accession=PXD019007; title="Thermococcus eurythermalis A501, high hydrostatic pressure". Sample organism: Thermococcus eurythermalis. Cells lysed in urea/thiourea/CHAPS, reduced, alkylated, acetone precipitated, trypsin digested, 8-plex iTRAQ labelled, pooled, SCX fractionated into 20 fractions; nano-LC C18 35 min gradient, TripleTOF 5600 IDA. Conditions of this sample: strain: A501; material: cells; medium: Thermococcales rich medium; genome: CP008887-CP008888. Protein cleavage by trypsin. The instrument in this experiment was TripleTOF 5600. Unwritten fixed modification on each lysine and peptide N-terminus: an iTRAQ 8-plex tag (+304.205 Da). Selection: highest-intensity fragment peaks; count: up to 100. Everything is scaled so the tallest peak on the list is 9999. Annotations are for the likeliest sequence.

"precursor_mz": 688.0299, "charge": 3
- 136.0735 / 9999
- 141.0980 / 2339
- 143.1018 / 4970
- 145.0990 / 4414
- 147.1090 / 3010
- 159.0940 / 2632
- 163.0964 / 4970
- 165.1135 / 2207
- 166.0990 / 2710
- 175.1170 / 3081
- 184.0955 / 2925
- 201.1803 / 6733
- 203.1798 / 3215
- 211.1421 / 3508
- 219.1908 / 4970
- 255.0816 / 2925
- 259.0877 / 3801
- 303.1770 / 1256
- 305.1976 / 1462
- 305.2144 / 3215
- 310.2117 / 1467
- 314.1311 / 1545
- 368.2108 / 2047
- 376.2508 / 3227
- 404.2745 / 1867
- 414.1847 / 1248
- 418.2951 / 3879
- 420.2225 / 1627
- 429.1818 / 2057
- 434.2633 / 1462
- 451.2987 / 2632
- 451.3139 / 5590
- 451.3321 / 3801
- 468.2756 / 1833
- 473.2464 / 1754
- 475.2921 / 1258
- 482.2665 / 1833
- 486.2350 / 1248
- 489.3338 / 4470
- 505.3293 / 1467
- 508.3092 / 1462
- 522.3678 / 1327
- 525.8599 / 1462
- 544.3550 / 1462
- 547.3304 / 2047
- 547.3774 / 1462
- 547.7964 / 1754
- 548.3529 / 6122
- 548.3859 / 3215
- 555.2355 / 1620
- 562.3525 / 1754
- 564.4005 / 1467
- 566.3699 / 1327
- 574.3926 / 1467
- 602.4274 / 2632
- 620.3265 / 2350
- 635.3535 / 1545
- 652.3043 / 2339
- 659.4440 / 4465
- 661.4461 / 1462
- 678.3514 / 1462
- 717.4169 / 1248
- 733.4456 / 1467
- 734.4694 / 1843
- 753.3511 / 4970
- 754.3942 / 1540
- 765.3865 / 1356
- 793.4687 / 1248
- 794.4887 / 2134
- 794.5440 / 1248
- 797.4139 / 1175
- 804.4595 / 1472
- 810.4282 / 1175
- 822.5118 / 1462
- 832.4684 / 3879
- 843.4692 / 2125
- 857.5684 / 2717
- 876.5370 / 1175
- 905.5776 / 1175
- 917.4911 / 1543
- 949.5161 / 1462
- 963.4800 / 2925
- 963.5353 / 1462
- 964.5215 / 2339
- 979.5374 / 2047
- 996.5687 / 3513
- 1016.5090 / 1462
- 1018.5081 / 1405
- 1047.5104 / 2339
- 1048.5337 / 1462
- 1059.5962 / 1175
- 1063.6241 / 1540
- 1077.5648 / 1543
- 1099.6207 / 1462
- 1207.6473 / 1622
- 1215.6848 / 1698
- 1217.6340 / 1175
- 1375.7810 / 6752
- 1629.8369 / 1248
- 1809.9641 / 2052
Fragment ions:
175.1170	y1
303.1770	y2
652.3043	y5
753.3511	y6
963.4800	y8
376.2508	b1
489.3338	b2
602.4274	b3
659.4440	b4
822.5118	b5
1099.6207	b7
473.2464	y8-H2O^2+
136.0735	imm(Y)
305.2144	intact tag
Leading candidate: ALLGYYNPLTGEYQR
Est. probability: 99%
Modified residues: only the fixed ones
Molecular formula: C88[13C]7H144N23[15N]O27
Theoretical neutral mass: 2061.0838 Da
Mass error: -7.7 ppm
Cleavages seen: 10 of 14
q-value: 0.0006
Organism: Thermococcus eurythermalis
Observed mass: 2061.068 Da